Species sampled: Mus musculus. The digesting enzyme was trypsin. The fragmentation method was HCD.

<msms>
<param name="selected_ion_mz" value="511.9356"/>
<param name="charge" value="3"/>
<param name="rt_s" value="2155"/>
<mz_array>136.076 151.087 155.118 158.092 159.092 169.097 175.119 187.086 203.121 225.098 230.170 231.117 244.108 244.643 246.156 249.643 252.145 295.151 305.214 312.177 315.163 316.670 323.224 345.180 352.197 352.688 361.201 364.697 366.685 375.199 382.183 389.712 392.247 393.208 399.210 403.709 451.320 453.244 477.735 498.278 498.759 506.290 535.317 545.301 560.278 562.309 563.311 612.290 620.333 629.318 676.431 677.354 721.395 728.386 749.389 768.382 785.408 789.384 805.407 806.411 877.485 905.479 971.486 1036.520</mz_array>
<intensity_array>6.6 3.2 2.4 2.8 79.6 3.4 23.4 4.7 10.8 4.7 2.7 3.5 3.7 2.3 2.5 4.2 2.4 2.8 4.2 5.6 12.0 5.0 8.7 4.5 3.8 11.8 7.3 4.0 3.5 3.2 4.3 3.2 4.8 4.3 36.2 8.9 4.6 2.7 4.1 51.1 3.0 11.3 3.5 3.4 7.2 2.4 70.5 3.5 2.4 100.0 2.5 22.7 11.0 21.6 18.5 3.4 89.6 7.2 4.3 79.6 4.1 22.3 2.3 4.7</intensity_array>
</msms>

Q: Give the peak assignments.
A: y1 at 175.12, y2 at 312.18, y3 at 399.21, y4 at 498.28, y4 2+ at 249.64, y5 at 629.32, y5 2+ at 315.16, y6 at 728.39, y6 2+ at 364.70, y7 at 785.41, y7 2+ at 393.21, y8 at 971.49, b1 at 392.25, b2 at 506.29, b3 at 563.31, b4 at 749.39, b5 at 806.41, b6 at 905.48, b7 at 1036.52, y1-NH3 at 158.09, y2-NH3 at 295.15, y3-NH3 at 382.18, y5-NH3 at 612.29, y7-NH3 at 768.38, y8-NH3 2+ at 477.74, b3-H2O at 545.30, b5-NH3 at 789.38, a3 at 535.32, a4 at 721.40, a6 at 877.49, int(VM-CO) at 203.12, int(SH) at 225.10, int(VM) at 231.12, int(GW) at 244.11, imm(W) at 159.09, tag ion at 305.21

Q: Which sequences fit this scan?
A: [+304.2071]-SNGWGVMVSHR, 99%

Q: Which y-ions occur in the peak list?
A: y1, y2, y3, y4, y5, y6, y7 and y8.

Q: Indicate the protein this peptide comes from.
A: Alpha-enolase (Eno1, P17182), residues 362 to 372 (not unique: other genes encoding it, 1).

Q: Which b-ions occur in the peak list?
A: b1, b2, b3, b4, b5, b6 and b7.

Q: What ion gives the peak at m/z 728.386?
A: The peak at m/z 728.386 is assigned to y6, which represents the last 6 residues (VMVSHR), charge 1+.